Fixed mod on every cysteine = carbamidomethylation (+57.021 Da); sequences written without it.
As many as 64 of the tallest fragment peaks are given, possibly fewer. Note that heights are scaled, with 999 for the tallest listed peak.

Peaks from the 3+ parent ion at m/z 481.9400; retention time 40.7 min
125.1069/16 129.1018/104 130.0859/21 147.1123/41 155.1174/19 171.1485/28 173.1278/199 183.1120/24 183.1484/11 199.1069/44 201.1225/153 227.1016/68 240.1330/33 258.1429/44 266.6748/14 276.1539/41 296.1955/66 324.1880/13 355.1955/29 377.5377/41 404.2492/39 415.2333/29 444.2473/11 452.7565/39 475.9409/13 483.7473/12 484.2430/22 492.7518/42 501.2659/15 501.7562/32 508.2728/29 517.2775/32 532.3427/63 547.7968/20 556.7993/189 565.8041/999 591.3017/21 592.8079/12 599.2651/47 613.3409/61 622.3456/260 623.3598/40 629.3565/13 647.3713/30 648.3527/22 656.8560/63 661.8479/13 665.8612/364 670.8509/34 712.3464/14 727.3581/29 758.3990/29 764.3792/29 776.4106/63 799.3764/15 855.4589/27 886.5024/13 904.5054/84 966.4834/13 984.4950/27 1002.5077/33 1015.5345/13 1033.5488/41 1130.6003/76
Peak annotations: 147.1123 -> y1 | 276.1539 -> y2 | 404.2492 -> y3 | 532.3427 -> y4 | 266.6748 -> y4²⁺ | 647.3713 -> y5 | 324.1880 -> y5²⁺ | 776.4106 -> y6 | 904.5054 -> y7 | 452.7565 -> y7²⁺ | 1033.5488 -> y8 | 517.2775 -> y8²⁺ | 1130.6003 -> y9 | 565.8041 -> y9²⁺ | 377.5377 -> y9³⁺ | 622.3456 -> y10²⁺ | 415.2333 -> y10³⁺ | 665.8612 -> y11²⁺ | 201.1225 -> b2 | 129.1018 -> y1-H2O | 130.0859 -> y1-NH3 | 258.1429 -> y2-H2O | 629.3565 -> y5-H2O | 758.3990 -> y6-H2O | 886.5024 -> y7-H2O | 444.2473 -> y7-NH3²⁺ | 1015.5345 -> y8-H2O | 508.2728 -> y8-H2O²⁺ | 556.7993 -> y9-H2O²⁺ | 613.3409 -> y10-H2O²⁺ | 656.8560 -> y11-H2O²⁺ | 183.1120 -> b2-H2O | 296.1955 -> b3-H2O | 173.1278 -> a2 | 199.1069 -> PE-CO internal | 227.1016 -> PE internal | 355.1955 -> PEK internal | 501.2659 -> KEDK internal | 599.2651 -> PEKED internal | 727.3581 -> PEKEDK internal
Proposed peptides:
1. LSLPEKEDKKEK | secure
Molecular formula: C63H110N16O22 | Calculated mass: 1442.7981 Da | Precursor mass error: +0.1 ppm | Backbone bonds with an ion: 11 of 11

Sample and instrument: Derived from Homo sapiens. Fragmentation was done with HCD.